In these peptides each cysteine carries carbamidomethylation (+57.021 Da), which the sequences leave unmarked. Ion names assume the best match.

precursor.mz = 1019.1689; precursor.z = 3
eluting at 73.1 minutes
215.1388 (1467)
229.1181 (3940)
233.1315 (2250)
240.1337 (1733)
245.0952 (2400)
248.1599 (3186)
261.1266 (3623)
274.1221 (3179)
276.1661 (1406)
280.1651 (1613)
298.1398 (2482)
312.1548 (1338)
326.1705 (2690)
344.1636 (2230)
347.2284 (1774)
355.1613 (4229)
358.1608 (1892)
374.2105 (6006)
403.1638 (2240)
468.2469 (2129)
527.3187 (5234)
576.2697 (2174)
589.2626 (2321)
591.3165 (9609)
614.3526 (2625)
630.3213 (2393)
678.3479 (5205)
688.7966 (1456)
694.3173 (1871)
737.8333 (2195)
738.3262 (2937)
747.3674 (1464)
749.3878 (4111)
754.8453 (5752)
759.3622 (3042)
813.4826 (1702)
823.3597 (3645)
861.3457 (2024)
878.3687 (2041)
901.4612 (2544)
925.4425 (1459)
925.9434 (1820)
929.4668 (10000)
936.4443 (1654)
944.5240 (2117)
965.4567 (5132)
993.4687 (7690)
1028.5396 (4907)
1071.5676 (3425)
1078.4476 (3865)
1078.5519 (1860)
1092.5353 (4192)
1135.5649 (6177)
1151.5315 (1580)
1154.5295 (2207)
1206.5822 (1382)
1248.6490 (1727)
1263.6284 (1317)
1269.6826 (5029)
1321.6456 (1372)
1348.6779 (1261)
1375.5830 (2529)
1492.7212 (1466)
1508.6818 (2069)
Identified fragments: y2 (248.1599), y3 (347.2284), y5 (591.3165), y6 (678.3479), y7 (749.3878), y9 (965.4567), y10 (1078.5519), y11 (1135.5649), y12 (1248.6490), b2 (274.1221), b3 (403.1638), b7 (878.3687), b9 (1078.4476), y5-CH4SO (527.3187), y6-CH4SO (614.3526), y9-CH4SO (901.4612), y11-CH4SO (1071.5676), b7-NH3 (861.3457), b12-H2O (1375.5830), int. PM[Oxidation]V (344.1636), int. EVE (358.1608)
Proposed peptide: LCEFDNVAEVESVLTTLGLSEASPM[Oxidation]VTK (good, 90%)
Modified residues: oxidation on M25
Molecular formula: C131H215N31O48S2
Mass error: +2.3 ppm
Explained intensity: 38%
Cleavages seen: 13 of 27
From protein: UPF0502 protein VSAL_II0605 (VSAL_II0605, B6ERM6)
Protein positions: 123-150
Taxon: Aliivibrio salmonicida
Observed mass: 3054.485 Da

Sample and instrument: Derived from Aliivibrio salmonicida LFI1238. The sample: strain: LFI1238; medium: minimal medium with 1% beta-chitin as sole carbon source; time: mid-exponential phase. Peptides were produced with trypsin as the protease. Instrument: Q Exactive (fragmentation by HCD).